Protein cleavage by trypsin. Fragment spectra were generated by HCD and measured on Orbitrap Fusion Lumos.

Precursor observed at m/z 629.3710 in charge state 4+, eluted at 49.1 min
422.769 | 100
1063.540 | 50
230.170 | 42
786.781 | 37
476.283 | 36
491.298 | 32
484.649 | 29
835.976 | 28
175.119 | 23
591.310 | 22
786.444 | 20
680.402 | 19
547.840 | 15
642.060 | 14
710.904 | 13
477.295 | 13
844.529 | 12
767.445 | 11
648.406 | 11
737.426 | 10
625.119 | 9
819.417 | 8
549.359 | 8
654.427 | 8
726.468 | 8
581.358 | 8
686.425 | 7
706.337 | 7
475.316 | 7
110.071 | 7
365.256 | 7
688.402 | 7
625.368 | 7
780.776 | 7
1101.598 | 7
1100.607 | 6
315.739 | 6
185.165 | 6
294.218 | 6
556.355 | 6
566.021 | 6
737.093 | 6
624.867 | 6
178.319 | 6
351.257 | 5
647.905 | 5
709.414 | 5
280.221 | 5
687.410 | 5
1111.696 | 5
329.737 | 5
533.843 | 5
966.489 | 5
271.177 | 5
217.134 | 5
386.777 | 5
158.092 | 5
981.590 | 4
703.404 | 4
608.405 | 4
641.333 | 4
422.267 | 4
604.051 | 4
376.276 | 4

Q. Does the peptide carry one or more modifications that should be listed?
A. Affirmative: a TMT 6/10/11-plex tag on the N-terminus, a TMT 6/10/11-plex tag on K1 and a TMT 6/10/11-plex tag on K7.

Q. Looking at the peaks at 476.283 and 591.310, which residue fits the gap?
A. The gap comes to 115.027. The residue that fits is aspartate (D), residue mass 115.027.

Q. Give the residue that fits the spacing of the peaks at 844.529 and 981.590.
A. A residue mass of 137.059, that of histidine (H), matches the observed gap of 137.061.

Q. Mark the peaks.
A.
110.071	imm(H)
158.092	y1-NH3
175.119	y1
230.170	intact tag
271.177	y2-NH3
294.218	b1++
329.737	b2++
365.256	b3++
422.769	b4++
476.283	y4
484.649	b7+++
491.298	b5++
547.840	b6++
566.021	b9+++
591.310	y5
608.405	HLK[TMT6plex] internal
624.867	parent-H2O++++
625.119	parent-NH3++++
625.368	parent-NH3++++ isotope
642.060	b11+++
680.402	b12+++
706.337	y6
709.414	b13+++
710.904	y10++
726.468	b7++
767.445	y11++
819.417	y7
835.976	y12++
844.529	b4
966.489	y8
981.590	b5
1063.540	y9

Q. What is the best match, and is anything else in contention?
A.
1. [TMT6plex]-K[TMT6plex]AADHLK[TMT6plex]PFLDDSTLR: very strong